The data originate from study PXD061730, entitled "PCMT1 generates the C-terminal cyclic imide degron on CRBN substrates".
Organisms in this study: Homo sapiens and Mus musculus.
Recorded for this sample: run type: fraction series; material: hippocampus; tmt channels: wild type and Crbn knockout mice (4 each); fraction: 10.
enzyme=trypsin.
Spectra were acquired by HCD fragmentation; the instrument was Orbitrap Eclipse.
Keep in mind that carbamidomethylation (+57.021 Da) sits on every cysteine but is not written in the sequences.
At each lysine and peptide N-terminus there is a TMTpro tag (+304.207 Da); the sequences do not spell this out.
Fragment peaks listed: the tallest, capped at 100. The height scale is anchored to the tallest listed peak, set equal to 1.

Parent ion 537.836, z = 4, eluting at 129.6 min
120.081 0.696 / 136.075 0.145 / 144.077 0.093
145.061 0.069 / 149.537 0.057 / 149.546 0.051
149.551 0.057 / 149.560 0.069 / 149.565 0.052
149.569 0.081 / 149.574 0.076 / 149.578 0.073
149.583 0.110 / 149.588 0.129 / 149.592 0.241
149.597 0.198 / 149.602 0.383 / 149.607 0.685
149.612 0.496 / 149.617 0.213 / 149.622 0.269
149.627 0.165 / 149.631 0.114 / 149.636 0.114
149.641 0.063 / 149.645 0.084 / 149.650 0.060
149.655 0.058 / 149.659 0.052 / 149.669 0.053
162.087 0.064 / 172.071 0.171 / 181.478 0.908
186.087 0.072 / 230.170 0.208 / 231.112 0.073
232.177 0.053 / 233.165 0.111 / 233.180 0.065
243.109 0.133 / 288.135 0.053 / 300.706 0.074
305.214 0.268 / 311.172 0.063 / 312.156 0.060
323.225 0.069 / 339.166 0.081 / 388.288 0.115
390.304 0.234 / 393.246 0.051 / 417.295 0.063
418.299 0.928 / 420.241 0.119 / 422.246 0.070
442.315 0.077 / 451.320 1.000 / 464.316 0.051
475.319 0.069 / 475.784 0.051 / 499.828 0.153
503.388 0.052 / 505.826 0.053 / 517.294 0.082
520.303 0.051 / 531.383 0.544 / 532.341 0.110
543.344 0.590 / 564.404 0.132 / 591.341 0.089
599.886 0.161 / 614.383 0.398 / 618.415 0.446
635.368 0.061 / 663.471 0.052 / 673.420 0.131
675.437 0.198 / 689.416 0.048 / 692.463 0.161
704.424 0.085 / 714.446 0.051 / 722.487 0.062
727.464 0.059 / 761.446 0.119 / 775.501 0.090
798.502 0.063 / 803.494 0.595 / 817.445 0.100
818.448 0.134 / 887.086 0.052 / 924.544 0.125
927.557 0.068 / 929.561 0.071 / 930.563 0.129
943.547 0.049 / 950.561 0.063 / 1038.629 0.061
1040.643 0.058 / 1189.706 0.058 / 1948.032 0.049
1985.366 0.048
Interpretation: IISGQFLSDKK (prob. 0.99)
Modified residues: only the fixed ones
Elemental formula: C80[13C]21H169N17[15N]6O26
Monoisotopic mass: 2147.3136 Da
Matched intensity: 39%
Cleavages seen: 10 of 10
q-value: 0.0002
Precursor neutral mass: 2147.315 Da
Order not shown by the fragments: none
Peak assignments:
120.081: imm(F)
305.214: cleaved tag
390.304: a1
418.299: b1
442.315: y2 2+
451.320: y1
499.828: y3 2+
503.388: a2
531.383: b2
543.344: y4 2+
599.886: y5 2+
618.415: b3
635.368: internal SDK
673.420: y6 2+
675.437: b4
775.501: a5
803.494: b5
950.561: b6